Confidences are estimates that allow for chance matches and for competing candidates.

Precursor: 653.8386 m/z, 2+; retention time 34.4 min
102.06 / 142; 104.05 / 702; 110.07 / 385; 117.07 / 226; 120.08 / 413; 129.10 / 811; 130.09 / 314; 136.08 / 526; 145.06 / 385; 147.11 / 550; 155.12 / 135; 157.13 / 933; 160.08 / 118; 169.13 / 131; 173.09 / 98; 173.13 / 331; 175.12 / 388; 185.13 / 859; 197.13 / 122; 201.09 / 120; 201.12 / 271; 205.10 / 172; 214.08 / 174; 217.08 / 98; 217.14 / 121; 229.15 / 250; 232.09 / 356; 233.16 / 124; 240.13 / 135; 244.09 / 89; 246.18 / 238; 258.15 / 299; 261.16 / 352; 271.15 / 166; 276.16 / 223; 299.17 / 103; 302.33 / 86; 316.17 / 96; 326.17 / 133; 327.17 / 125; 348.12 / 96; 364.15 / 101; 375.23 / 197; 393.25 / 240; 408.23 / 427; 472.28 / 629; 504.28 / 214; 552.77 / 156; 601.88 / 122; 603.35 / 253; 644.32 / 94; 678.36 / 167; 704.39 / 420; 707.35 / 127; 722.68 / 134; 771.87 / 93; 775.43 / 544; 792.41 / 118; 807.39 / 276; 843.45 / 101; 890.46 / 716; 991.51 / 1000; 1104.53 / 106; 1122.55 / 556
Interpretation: ALMTDATVESLR
How sure: almost certain, 99%
Competing matches: n/a
PTMs: none; Calculated mass: 1305.6599 Da; Precursor error: +2.1 ppm; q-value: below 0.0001
Marked peaks:
- y1, 175.12
- y3, 375.23
- y4, 504.28
- y5, 603.35
- y6, 704.39
- y7, 775.43
- y8, 890.46
- y9, 991.51
- y10, 1122.55
- b2, 185.13
- b3, 316.17
- y10-H2O, 1104.53
- y10-H2O++, 552.77
- a2, 157.13
- int MTD, 348.12
- Imm-E, 102.06
- Imm-M, 104.05

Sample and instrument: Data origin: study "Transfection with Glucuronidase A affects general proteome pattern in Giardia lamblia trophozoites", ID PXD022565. Biological source: Giardia duodenalis assemblage B. Sample conditions: strain: WBC6; material: trophozoites; genotype: wild type (untransfected); medium: modified TYI-S-33. Digestion was done with trypsin. Spectra from Q Exactive HF, fragmentation method HCD.